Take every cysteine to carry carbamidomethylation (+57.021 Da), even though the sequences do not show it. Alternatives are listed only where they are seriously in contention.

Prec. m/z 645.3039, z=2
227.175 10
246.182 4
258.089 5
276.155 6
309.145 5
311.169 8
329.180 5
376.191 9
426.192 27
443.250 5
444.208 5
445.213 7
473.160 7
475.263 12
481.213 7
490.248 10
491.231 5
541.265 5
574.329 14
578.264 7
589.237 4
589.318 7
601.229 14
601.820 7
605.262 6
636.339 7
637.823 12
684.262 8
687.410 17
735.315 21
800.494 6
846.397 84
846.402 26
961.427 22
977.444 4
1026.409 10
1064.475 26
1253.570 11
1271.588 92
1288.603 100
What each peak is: 426.192 [b4-H2O]; 846.402 [y7]; 961.427 [y8]; 601.229 [PCVED internal]; 490.248 [y4]; 1026.409 [b9-H2O]; 311.169 [b3-H2O]; 684.262 [b6-NH3]; 589.318 [y5]; 481.213 [y8²⁺]; 444.208 [b4]; 329.180 [b3]; 541.265 [b5]; 246.182 [y2]
Peptide call: QSLDPCVEDVK [99%]
Mods: only the fixed ones
Precursor mass error: -2.8 ppm
Matched intensity: 24%
Bonds covered: 6 of 10
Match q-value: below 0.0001
Source protein: Target of rapamycin complex 1 subunit KOG1 (KOG1, P38873)
Protein positions: 147-157
Organism: Saccharomyces cerevisiae
Measured neutral mass: 1288.593 Da
Order not fixed by the main ion series: Q1-L3, E8-D9, V10-K11

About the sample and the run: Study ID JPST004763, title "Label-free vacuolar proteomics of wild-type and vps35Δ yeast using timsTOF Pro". Biological source: Saccharomyces cerevisiae. The sample: strain: BY4741; material: isolated vacuoles; genotype: vps35 deletion; time: stationary phase. Proteins were digested with trypsin. Analysis was carried out on timsTOF Pro.